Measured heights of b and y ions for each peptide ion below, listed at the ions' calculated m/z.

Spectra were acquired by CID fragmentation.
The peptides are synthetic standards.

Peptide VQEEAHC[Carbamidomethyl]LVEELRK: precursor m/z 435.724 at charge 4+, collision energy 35
139.44	6	y(3)^3+
147.11	89	y(1)
152.11	23	y(2)^2+
182.45	32	y(4)^3+
208.65	105	y(3)^2+
225.47	36	y(5)^3+
228.13	245	b(2)
258.49	55	y(6)^3+
273.17	192	y(4)^2+
296.18	33	y(7)^3+
303.21	42	y(2)
347.66	107	b(6)^2+
349.53	62	y(8)^3+
357.18	140	b(3)
387.23	161	y(6)^2+
395.21	172	y(9)^3+
416.30	154	y(3)
427.68	999	b(7)^2+
443.77	24	y(7)^2+
484.22	90	b(8)^2+
486.22	68	b(4)
523.79	304	y(8)^2+
533.75	50	b(9)^2+
545.34	133	y(4)
547.61	431	y(13)^3+
557.26	120	b(5)
592.32	108	y(9)^2+
598.27	75	b(10)^2+
627.83	117	y(10)^2+
674.38	197	y(5)
692.36	68	y(11)^2+
694.32	15	b(6)
719.34	1	b(12)^2+
773.45	102	y(6)
797.39	1	b(13)^2+
886.54	6	y(7)
967.43	4	b(8)
1046.57	1	y(8)
1066.50	3	b(9)

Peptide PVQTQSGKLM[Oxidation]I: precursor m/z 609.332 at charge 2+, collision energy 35
197.13	41	b(2)
279.14	88	y(2)
289.17	21	y(5)^2+
325.19	219	b(3)
392.22	89	y(3)
426.23	104	b(4)
447.24	36	y(8)^2+
470.27	93	b(9)^2+
511.27	343	y(9)^2+
520.32	89	y(4)
543.78	671	b(10)^2+
554.29	259	b(5)
560.81	82	y(10)^2+
577.34	999	y(5)
641.33	96	b(6)
664.37	340	y(6)
698.35	42	b(7)
792.43	163	y(7)
826.44	148	b(8)
893.48	310	y(8)
939.53	184	b(9)
1021.53	203	y(9)
1086.56	17	b(10)
1120.60	36	y(10)

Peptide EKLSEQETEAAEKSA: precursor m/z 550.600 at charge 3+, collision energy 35
177.09	99	y(2)
186.12	3	b(3)^2+
253.13	28	y(5)^2+
258.14	57	b(2)
288.65	84	y(6)^2+
294.16	7	b(5)^2+
305.18	90	y(3)
353.17	62	y(7)^2+
358.18	13	b(6)^2+
371.23	34	b(3)
403.70	130	y(8)^2+
434.22	317	y(4)
458.26	86	b(4)
468.22	60	y(9)^2+
473.23	137	b(8)^2+
505.26	833	y(5)
532.25	349	y(10)^2+
537.75	304	b(9)^2+
573.27	266	b(10)^2+
576.30	681	y(6)
587.30	74	b(5)
608.79	192	b(11)^2+
640.29	33	y(12)^2+
673.31	107	b(12)^2+
696.83	68	y(13)^2+
705.34	214	y(7)
715.36	43	b(6)
737.36	999	b(13)^2+
780.87	714	b(14)^2+
806.39	73	y(8)
844.40	98	b(7)
935.43	21	y(9)
945.45	57	b(8)
1074.49	33	b(9)
1145.53	5	b(10)
1216.57	15	b(11)
1345.61	38	b(12)

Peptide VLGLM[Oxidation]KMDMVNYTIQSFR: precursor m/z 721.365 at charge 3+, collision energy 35
213.16	28	b(2)
269.14	13	y(4)^2+
270.18	24	b(3)
322.19	54	y(2)
325.68	19	y(5)^2+
376.21	33	y(6)^2+
383.27	63	b(4)
395.22	20	b(7)^2+
409.22	168	y(3)
452.74	52	b(8)^2+
457.74	42	y(7)^2+
514.76	117	y(8)^2+
518.26	97	b(9)^2+
530.30	35	b(5)
537.28	349	y(4)
564.30	64	y(9)^2+
567.79	131	b(10)^2+
624.81	216	b(11)^2+
629.82	92	y(10)^2+
650.36	402	y(5)
658.40	106	b(6)
706.34	845	b(12)^2+
751.41	520	y(6)
756.87	139	b(13)^2+
789.44	30	b(7)
813.41	209	b(14)^2+
877.44	183	b(15)^2+
890.41	315	y(14)^2+
904.46	38	b(8)
914.47	258	y(7)
946.96	47	y(15)^2+
975.47	999	y(16)^2+
994.49	187	b(17)^2+
1028.52	221	y(8)
1032.01	41	y(17)^2+
1035.50	101	b(9)
1127.58	31	y(9)
1134.57	115	b(10)
1248.61	33	b(11)
1373.65	5	y(11)
1504.69	4	y(12)

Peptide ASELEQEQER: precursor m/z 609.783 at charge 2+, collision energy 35
175.12	30	y(1)
288.12	158	b(3)
304.16	205	y(2)
345.16	14	y(5)^2+
401.20	232	b(4)
409.69	12	y(6)^2+
432.22	363	y(3)
466.23	72	y(7)^2+
530.25	438	b(5)
530.75	438	y(8)^2+
561.26	550	y(4)
574.26	120	y(9)^2+
658.30	160	b(6)
689.32	919	y(5)
787.35	162	b(7)
818.36	999	y(6)
915.41	133	b(8)
931.45	462	y(7)
1044.45	126	b(9)
1060.49	60	y(8)
1147.52	3	y(9)